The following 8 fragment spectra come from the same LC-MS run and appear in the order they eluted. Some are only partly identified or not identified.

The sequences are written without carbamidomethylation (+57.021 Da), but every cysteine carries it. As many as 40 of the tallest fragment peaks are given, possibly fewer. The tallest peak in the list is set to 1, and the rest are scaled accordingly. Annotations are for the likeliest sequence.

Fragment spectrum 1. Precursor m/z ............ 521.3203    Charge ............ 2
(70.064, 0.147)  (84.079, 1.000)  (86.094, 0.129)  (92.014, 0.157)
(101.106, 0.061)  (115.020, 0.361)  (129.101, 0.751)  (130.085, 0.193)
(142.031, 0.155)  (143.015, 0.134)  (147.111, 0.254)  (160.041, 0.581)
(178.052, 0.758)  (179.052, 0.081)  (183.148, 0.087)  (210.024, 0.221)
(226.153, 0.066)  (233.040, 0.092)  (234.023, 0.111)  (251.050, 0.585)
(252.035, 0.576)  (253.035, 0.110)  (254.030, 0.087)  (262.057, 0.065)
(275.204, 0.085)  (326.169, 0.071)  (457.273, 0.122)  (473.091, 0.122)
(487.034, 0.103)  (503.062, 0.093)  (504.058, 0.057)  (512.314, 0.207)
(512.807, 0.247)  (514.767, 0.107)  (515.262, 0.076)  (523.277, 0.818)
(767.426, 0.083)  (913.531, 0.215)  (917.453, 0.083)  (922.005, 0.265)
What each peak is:
y1 +K 147.11
y2 +K 275.20
y8 913.53
y8++ 457.27
b2 +KP 226.15
b7 767.43
y1-H2O 129.10
y1-NH3 130.09
a1 101.11
precursor-H2O++ 512.31
precursor-NH3++ 512.81
Imm-P 70.06
Imm-K-NH3 84.08
Imm-L/I 86.09
Sequence: KPLDEALKK, probability 0.30; alternatively KPLNKEGKK, probability 0.30; alternatively something else, probability 0.40
More than one sequence is compatible with the scan.

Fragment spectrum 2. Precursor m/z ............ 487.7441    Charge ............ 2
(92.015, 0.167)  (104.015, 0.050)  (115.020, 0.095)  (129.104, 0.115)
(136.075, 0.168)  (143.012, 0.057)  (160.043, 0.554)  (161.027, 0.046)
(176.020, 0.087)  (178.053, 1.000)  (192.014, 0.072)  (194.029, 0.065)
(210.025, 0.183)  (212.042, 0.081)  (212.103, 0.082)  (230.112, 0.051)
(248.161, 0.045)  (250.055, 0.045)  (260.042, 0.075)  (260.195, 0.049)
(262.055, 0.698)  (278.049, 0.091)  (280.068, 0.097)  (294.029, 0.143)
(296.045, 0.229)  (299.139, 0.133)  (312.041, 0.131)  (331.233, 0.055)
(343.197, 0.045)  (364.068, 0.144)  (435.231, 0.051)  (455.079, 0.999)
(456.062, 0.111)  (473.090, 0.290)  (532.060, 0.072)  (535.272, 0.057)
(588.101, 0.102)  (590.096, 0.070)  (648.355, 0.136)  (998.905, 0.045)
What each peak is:
y2 +TK 248.16
y5 +TGE 535.27
y6 +I 648.36
y1-H2O 129.10
a2 299.14
Imm-Y 136.08
Sequence: YYITGETK, probability 0.70; alternatively something else, probability 0.30

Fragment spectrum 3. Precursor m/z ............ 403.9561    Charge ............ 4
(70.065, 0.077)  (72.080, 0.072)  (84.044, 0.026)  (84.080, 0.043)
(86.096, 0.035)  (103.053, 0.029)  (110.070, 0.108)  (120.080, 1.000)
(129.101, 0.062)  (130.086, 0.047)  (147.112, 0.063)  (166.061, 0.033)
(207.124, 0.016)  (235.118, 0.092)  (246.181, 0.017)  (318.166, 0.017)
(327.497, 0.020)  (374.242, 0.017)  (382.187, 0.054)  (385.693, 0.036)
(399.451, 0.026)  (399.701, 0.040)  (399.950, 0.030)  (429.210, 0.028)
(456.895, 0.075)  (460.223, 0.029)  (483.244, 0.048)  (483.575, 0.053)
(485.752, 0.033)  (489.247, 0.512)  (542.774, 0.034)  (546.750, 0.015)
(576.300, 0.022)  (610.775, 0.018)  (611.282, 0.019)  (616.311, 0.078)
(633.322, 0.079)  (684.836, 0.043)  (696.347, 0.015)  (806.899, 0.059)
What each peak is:
y1 +K 147.11
y2 +V 246.18
y3 +Q 374.24
y5 +SD 576.30
y6 +G 633.32
y7++ +H 385.69
y8++ +S 429.21
y9++ +L 485.75
y10++ +N 542.77
y11++ +F 616.31
y12++ +H 684.84
y12+++ 456.90
y13+++ +P 489.25
b3 +FPH 382.19
b8+++ 327.50
y1-H2O 129.10
y1-NH3 130.09
b11-H2O++ 611.28
precursor-H2O++++ 399.45
precursor-NH3++++ 399.70
precursor++ 806.90
PH-CO internal 207.12
PH internal 235.12
PHFNLS internal 696.35
Imm-P 70.07
Imm-V 72.08
Imm-Q-NH3 84.04
Imm-K-NH3 84.08
Imm-L/I 86.10
Imm-H 110.07
Imm-F 120.08
precursor-NH3++++ isotope 399.95
Sequence: FPHFNLSHGSDQVK, probability 0.99
Formula: C73H105N21O21; Theoretical neutral mass: 1611.7794 Da; Precursor mass error: +9.8 ppm; Order taken from the database: S10-D11

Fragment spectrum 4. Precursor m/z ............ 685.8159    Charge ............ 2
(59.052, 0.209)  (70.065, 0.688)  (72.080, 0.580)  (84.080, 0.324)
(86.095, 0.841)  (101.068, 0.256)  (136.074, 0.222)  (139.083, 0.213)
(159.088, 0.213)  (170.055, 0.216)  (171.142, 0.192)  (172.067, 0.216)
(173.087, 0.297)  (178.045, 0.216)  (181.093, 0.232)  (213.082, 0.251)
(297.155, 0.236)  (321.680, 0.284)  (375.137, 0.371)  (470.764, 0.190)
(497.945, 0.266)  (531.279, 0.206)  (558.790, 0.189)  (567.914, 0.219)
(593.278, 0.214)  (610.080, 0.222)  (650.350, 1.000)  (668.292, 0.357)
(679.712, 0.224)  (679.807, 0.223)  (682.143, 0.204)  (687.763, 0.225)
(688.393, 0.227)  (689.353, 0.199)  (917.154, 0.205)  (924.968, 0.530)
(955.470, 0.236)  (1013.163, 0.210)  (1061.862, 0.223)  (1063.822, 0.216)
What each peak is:
y9 955.47
Imm-K-NH3 84.08
Imm-L/I 86.10
Sequence: DNWDSLGSTFTK, probability 0.60; alternatively something else, probability 0.40

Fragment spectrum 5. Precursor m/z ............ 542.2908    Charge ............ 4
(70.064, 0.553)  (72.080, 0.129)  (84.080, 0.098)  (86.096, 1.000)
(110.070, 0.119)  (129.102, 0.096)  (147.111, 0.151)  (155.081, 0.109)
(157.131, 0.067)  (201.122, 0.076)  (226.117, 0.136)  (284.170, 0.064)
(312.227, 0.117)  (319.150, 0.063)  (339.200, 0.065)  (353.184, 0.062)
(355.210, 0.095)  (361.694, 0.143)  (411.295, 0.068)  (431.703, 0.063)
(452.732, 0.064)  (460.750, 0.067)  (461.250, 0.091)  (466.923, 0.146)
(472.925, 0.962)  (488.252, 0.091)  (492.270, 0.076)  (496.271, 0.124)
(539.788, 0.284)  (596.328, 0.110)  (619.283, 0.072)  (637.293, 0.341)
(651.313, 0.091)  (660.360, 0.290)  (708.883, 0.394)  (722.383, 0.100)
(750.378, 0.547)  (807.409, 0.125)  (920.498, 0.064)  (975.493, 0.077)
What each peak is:
y1 +K 147.11
y2 +H 284.17
y3 +A 355.21
y4 +H 492.27
y7 +SDL 807.41
y8 +L 920.50
y8++ 460.75
y9++ +A 496.27
y10++ +S 539.79
y11++ +L 596.33
y13++ +GA 660.36
y14++ +P 708.88
y14+++ 472.93
b6 637.29
b6++ 319.15
b7 +L 750.38
b9++ +PG 452.73
b10 +A 975.49
b10++ 488.25
b6-H2O 619.28
a2 129.10
a7 722.38
PG internal 155.08
LS internal 201.12
PGA internal 226.12
LPGA internal 339.20
Imm-P 70.06
Imm-V 72.08
Imm-K-NH3 84.08
Imm-L/I 86.10
Imm-H 110.07
Sequence: VGHLDDLPGALSALSDLHAHK, probability 0.99
Formula: C95H152N28O30; Theoretical neutral mass: 2165.1229 Da; Precursor mass error: +5.2 ppm; Order taken from the database: V1-D6, S15-L17

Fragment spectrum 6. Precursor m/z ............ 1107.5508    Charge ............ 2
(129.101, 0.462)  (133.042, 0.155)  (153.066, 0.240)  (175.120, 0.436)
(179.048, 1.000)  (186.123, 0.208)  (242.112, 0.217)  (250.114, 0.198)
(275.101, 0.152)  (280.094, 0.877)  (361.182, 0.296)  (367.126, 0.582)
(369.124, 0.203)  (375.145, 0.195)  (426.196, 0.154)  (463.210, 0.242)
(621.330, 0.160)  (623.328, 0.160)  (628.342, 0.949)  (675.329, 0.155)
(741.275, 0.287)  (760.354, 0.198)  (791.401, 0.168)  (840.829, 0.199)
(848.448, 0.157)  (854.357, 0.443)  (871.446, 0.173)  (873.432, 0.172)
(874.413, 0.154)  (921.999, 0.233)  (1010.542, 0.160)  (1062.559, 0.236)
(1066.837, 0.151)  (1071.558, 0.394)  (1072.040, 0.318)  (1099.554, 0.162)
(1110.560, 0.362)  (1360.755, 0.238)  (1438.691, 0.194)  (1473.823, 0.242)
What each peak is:
y1 +C 179.05
y2 +T 280.09
y3 +S 367.13
y7 741.28
y8 +L 854.36
b8 848.45
b13 1360.76
b14 +L 1473.82
Imm-C(cam) 133.04
Sequence: STGKPTLYNVSLVLSDTASTC, probability 0.90
Formula: C94H156N24O35S; Theoretical neutral mass: 2213.0886 Da; Precursor mass error: -0.7 ppm; Order taken from the database: S1-Y8, N9-V13, S15-A18

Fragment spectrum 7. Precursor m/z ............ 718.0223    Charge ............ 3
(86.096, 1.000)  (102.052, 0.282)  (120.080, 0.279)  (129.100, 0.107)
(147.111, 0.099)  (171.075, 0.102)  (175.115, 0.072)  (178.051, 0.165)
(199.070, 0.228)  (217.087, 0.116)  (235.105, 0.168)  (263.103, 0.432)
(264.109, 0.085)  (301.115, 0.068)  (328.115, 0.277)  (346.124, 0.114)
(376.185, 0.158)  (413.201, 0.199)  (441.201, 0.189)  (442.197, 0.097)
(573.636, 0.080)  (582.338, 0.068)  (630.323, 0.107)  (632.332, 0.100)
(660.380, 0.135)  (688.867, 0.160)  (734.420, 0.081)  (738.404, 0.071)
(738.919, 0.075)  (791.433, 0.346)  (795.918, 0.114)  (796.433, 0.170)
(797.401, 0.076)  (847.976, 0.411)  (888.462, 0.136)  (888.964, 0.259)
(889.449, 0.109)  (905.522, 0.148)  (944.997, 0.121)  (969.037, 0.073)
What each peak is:
y11++ 632.33
y12++ +I 688.87
y13++ +V 738.40
y14++ +D 795.92
y17++ +LGQ 945.00
b2 +FD 263.10
b3 +L 376.19
b8 888.46
a2 235.11
GQD internal 301.12
Imm-L/I 86.10
Imm-F 120.08
Sequence: FDLGQDVIDFTGHALALYR with an M+1 precursor, probability 0.55; alternatively FDLGQ(+0.98)DVIDFTGHALALYR, probability 0.25; alternatively something else, probability 0.20
The extra dalton could be deamidation or an isotope peak.

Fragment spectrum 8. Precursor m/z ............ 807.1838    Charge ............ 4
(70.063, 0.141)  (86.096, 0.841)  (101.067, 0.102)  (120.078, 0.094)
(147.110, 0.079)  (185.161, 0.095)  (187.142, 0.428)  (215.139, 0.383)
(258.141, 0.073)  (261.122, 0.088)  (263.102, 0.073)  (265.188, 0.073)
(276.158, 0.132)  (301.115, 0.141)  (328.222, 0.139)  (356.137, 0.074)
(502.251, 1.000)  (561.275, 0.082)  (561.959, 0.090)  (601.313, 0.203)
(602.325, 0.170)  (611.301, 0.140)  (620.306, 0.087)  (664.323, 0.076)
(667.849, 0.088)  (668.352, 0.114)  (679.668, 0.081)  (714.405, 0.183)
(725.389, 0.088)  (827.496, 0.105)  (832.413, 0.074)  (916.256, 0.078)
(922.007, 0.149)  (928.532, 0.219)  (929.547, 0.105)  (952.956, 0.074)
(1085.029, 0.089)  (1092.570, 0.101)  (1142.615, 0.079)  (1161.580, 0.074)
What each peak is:
y1 +K 147.11
y2 +E 276.16
y4 +PE 502.25
y5 +V 601.31
y6 +L 714.41
y7 +L 827.50
y8 +T 928.53
b2 +TI 215.14
b12++ 620.31
b21++ 1092.57
y2-H2O 258.14
b11-NH3++ 561.28
b12-H2O++ 611.30
b13-H2O++ 667.85
a2 187.14
QGD internal 301.12
TLL internal 328.22
Imm-P 70.06
Imm-L/I 86.10
Imm-F 120.08
b13-H2O++ isotope 668.35
Sequence: TIFPHTAGANQTLLSFAQGDIITLLVPEEK with an M+1 precursor, probability 0.75; alternatively TIFPHTAGANQTLLSFAQ(+0.98)GDIITLLVPEEK, probability 0.05; alternatively TIFPHTAGAN(+0.98)QTLLSFAQGDIITLLVPEEK, probability 0.05
The extra dalton could be deamidation or an isotope peak.

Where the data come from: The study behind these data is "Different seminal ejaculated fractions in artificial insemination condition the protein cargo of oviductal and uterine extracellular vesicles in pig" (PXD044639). Sampled organism(s): Sus scrofa domesticus. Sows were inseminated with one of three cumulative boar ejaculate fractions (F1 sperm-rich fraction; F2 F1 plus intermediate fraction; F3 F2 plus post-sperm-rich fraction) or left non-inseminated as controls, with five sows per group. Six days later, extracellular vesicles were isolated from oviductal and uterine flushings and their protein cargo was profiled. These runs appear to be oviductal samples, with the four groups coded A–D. Recorded for this sample: strain: Large White x Landrace crossbred sows; time: day 6 after onset of estrus or insemination; method: Agilent 6550 Q-TOF, reversed-phase C18, positive ESI, auto MS/MS. The protease here was trypsin. The experiment used CID for fragmentation.